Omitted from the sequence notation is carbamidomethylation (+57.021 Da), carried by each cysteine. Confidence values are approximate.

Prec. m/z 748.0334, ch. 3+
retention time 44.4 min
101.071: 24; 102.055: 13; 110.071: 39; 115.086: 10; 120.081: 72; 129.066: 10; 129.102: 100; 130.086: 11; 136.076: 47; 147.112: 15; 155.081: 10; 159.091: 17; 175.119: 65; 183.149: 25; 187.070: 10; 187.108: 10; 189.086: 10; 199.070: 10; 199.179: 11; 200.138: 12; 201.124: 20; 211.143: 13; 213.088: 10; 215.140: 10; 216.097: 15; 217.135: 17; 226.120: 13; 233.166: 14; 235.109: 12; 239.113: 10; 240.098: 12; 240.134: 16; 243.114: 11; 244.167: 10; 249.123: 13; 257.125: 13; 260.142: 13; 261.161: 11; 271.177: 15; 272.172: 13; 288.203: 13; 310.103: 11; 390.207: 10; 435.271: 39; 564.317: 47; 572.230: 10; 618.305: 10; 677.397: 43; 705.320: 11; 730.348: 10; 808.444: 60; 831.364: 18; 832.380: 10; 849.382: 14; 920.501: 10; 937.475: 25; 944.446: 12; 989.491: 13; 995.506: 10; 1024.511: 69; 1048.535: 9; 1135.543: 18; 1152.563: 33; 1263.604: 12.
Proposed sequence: MKSQTEGSIQQSEMLEFLR
ID confidence: confident
Modifications: none | Elemental formula: C94H156N26O33S2 | Intensity explained: 54% | Cleavages seen: 12 of 18 | Measured neutral mass: 2241.078 Da
Matched peaks: 101.071 imm(Q), 102.055 imm(E), 120.081 imm(F), 175.119 y1, 187.070 internal EG, 201.124 internal SI, 216.097 internal SQ, 233.166 internal FL-CO, 243.114 b2-NH3, 257.125 internal QQ, 260.142 b2, 261.161 internal FL, 271.177 y2-NH3, 288.203 y2, 435.271 y3, 564.317 y4, 677.397 y5, 705.320 b6, 808.444 y6, 831.364 b8-H2O, 849.382 b8, 937.475 y7, 944.446 b9-H2O, 1024.511 y8, 1135.543 y9-NH3, 1152.563 y9, 1263.604 y10-NH3

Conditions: Experimental condition: run type: standard. Fragmented using HCD. The sample consists of synthetic peptides.